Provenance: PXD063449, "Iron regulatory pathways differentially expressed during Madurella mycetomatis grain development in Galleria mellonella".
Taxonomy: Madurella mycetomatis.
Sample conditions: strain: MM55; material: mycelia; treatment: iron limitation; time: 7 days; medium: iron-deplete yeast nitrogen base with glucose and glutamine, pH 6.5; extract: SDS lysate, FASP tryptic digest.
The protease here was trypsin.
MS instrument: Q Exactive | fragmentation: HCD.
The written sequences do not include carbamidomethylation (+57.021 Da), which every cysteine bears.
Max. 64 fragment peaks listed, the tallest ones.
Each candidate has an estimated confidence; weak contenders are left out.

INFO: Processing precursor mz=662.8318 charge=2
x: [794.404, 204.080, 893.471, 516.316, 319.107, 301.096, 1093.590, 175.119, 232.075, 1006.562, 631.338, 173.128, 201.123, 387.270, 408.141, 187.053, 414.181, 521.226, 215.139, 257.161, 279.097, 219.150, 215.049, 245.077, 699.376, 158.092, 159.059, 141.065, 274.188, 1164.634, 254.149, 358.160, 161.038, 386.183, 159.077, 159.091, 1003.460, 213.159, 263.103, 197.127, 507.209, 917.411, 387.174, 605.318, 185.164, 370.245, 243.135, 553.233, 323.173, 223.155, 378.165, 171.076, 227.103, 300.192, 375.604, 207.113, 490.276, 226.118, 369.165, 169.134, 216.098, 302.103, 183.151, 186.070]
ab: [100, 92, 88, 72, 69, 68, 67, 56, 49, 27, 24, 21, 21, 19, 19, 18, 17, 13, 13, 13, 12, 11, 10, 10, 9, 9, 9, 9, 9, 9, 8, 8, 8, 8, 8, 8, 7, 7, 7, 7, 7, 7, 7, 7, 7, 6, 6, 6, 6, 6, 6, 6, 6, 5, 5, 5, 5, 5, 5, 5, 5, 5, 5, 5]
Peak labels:
y1 +R: 175.119
y2 +V: 274.188
y3 +L: 387.270
y4 +E: 516.316
y5 +D: 631.338
y6 +Y: 794.404
y7 +V: 893.471
y8 +L: 1006.562
y9 +S: 1093.590
y10 +A: 1164.634
b2 +CA: 232.075
b3 +S: 319.107
y1-NH3: 158.092
y2-NH3: 257.161
y3-NH3: 370.245
b3-H2O: 301.096
b4-H2O: 414.181
a2: 204.080
AS-H2O internal: 141.065
AS internal: 159.077
SL-CO internal: 173.128
LV-CO internal: 185.164
SL internal: 201.123
LV internal: 213.159
EL-CO internal: 215.139
EL internal: 243.135
DE internal: 245.077
YD internal: 279.097
SLV internal: 300.192
DEL internal: 358.160
VYD internal: 378.165
YDE internal: 408.141
VYDE internal: 507.209
YDEL internal: 521.226
Hits:
1) CASLVYDELVR (99%)
PTMs: only the fixed ones
Formula: C57H93N15O19S
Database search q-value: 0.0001
Protein match: Vacuolar protein sorting-associated protein 1 (MMYC01_209083, A0A175VUR8)
Location: 453-463
Residues the ladder does not order: none